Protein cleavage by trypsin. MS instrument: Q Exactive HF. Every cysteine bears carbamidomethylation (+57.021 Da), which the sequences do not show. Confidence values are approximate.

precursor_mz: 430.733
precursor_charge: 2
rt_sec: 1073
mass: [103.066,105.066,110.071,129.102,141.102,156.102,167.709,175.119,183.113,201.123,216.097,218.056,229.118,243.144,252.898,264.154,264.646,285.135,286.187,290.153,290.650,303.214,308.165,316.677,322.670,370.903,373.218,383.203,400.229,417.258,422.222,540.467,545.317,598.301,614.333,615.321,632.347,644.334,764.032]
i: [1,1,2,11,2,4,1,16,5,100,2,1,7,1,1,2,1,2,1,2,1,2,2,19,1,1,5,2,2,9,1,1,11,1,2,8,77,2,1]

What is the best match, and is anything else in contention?
DISQNKR
Confidence: secure, 99%
Other contenders: nothing close

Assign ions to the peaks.
| m/z | ion |
|---|---|
| 175.119 | y1 |
| 201.123 | a2 |
| 216.097 | int SQ |
| 229.118 | b2 |
| 243.144 | int NK |
| 264.646 | y4-NH3 2+ |
| 286.187 | y2-NH3 |
| 303.214 | y2 |
| 308.165 | y5-NH3 2+ |
| 316.677 | y5 2+ |
| 373.218 | y6 2+ |
| 400.229 | y3-NH3 |
| 417.258 | y3 |
| 422.222 | precursor-NH3 2+ |
| 545.317 | y4 |
| 614.333 | y5-H2O |
| 615.321 | y5-NH3 |
| 632.347 | y5 |

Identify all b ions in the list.
b2.

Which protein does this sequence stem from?
Heat shock 70 kDa protein 1-like (HSPA1L, P34931), residues 254 to 260; number of other genes with the same peptide: 1.

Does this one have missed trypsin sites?
The enzyme failed to cut after K6, giving a count of 1.